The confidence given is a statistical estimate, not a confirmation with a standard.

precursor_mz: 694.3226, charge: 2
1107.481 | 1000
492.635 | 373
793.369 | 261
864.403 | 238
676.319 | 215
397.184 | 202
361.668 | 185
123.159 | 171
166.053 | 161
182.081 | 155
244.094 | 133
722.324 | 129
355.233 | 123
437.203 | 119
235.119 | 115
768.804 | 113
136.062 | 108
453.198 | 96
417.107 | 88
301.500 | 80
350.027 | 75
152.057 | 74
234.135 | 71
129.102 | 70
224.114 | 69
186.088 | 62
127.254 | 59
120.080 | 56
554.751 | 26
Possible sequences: {"HPTPM(ox)AAAANEVY": 0.99}
Chemical formula: C60H90N16O20S
Calculated monoisotopic mass: 1386.6238 Da
Error: +4.9 ppm
Backbone bonds with an ion: 6 of 12
Source protein: Cytokine-like nuclear factor N-PAC (GLYR1, Q49A26)
Position in protein: 519-531
Order not shown by the fragments: H1-P2, T3-A7, N10-E11
Interpreted peaks: 182.081 [y1], 186.088 [int. AN], 235.119 [b2], 244.094 [int. NE], 361.668 [b7++], 397.184 [b8++], 722.324 [b7], 793.369 [b8], 864.403 [b9], 1107.481 [b11]

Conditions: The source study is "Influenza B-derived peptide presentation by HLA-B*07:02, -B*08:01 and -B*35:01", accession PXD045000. Organism: Homo sapiens. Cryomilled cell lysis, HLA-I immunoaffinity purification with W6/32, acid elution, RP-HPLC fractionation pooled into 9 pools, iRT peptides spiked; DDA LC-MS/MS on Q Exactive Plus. No digest: the peptides were measured without adding a protease.